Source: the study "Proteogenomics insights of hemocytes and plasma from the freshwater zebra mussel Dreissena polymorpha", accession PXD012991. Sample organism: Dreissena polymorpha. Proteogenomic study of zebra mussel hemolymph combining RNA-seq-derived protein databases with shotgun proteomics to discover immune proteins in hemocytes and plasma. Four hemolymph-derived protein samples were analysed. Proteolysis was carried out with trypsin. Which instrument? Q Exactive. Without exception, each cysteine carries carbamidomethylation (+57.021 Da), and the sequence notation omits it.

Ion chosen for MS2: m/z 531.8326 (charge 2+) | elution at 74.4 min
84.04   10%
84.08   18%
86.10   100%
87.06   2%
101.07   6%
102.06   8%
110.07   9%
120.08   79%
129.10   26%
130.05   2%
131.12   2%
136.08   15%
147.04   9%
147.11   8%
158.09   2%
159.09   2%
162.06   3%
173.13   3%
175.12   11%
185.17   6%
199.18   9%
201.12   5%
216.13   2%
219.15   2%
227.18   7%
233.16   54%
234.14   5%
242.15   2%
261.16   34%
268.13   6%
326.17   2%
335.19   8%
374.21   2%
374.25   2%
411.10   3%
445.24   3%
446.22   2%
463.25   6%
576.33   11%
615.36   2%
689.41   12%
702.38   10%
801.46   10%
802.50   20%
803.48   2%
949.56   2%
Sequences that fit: {"LFLLLQTSK": 0.99}
PTMs: none; Elemental formula: C51H87N11O13; Bond coverage: 8 of 8; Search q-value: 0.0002
Labelled peaks:
y1	147.11
y2	234.14
y3	335.19
y4	463.25
y5	576.33
y6	689.41
y7	802.50
y8	949.56
b2	261.16
y1-H2O	129.10
y2-H2O	216.13
y4-H2O	445.24
y4-NH3	446.22
a2	233.16
LL-CO internal	199.18
LL internal	227.18
LQ internal	242.15
Q-NH3 immonium	84.04
K-NH3 immonium	84.08
L/I immonium	86.10
Q immonium	101.07
F immonium	120.08